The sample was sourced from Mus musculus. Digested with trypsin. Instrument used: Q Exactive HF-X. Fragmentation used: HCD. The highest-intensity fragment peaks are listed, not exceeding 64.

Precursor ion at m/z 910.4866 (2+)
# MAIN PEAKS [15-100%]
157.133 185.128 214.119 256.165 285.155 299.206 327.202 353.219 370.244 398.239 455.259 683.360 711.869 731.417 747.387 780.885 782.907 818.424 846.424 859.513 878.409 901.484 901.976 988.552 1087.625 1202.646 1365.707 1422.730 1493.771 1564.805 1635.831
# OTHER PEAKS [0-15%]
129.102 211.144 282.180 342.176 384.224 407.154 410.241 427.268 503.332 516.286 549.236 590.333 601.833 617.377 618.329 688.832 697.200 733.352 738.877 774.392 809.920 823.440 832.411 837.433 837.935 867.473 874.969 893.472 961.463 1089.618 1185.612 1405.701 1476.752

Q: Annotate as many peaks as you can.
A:
129.102	y1-H2O
157.133	a2
185.128	b2
214.119	int(AAA)
256.165	b3
299.206	a4
327.202	b4
370.244	a5
398.239	b5
407.154	int(AGYD)
427.268	a6
455.259	b6
503.332	y4
590.333	a7
601.833	y10 2+
617.377	y5
618.329	b7
683.360	y11 2+
711.869	y12 2+
731.417	y6
733.352	b8
738.877	y13-NH3 2+
747.387	y13 2+
774.392	y14-NH3 2+
780.885	b15 2+
782.907	y14 2+
809.920	y15-NH3 2+
818.424	y15 2+
832.411	b9
837.433	b16 2+
837.935	b16 2+ isotope
859.513	y7
874.969	y16 2+
901.484	prec-H2O 2+
901.976	prec-NH3 2+
961.463	b10
988.552	y8
1087.625	y9
1202.646	y10
1365.707	y11
1405.701	y12-NH3
1422.730	y12
1476.752	y13-NH3
1493.771	y13
1564.805	y14
1635.831	y15

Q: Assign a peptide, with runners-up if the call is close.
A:
  ALAAAGYDVEKNNSRIK [very high, 99%]

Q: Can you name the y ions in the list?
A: y4, y5, y6, y7, y8, y9, y10, y11, y12, y13, y14, y15 and y16.

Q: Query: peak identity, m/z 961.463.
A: The ion b10 accounts for m/z 961.463: the first 10 residues (ALAAAGYDVE), charge 1+.

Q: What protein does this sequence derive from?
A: Histone H1.2 (H1-2, P15864), residues 65 to 81; number of other genes with the same peptide: 4.

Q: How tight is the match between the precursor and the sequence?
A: That is an error of -0.1 ppm, since the calculated m/z is 910.4867.